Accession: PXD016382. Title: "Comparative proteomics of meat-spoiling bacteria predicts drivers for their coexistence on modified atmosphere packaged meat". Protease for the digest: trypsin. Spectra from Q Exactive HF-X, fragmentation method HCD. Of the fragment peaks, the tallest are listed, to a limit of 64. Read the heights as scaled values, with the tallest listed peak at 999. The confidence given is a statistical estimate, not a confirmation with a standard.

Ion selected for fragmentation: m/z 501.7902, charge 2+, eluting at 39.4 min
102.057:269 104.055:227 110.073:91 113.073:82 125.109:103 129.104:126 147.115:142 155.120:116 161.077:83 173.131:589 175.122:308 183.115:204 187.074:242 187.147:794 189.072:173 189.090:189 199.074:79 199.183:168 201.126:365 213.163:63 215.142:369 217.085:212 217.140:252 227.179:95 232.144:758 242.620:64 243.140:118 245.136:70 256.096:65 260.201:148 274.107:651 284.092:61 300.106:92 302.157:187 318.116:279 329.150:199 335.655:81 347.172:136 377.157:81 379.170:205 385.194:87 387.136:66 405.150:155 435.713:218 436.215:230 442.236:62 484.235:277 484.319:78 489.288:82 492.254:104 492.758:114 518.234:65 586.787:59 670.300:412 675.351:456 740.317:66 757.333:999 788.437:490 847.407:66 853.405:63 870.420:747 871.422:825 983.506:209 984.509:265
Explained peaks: 175.12 [y1] | 489.29 [y4] | 675.35 [y6] | 788.44 [y7] | 215.14 [b2] | 187.15 [a2] | 102.06 [immonium E]
Plausible peptides:
  TLLGESNIR - high, 95%
Chemical formula: C42H75N13O15
Calculated mass: 1001.5506 Da
Precursor error: +15.2 ppm
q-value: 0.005
Neutral mass: 1001.566 Da
Stretches of unproven order: T1-L2, G4-E5, S6-I8
Looks chimeric with: LSEGMILSGEHDGR/3 at m/z 500.92, with 201.13 [b2] | 232.14 [y2] | 347.17 [y3] | 484.24 [y4] | 518.23 [b5] | 670.30 [y6] | 757.33 [y7] | 870.42 [y8] | 983.51 [y9]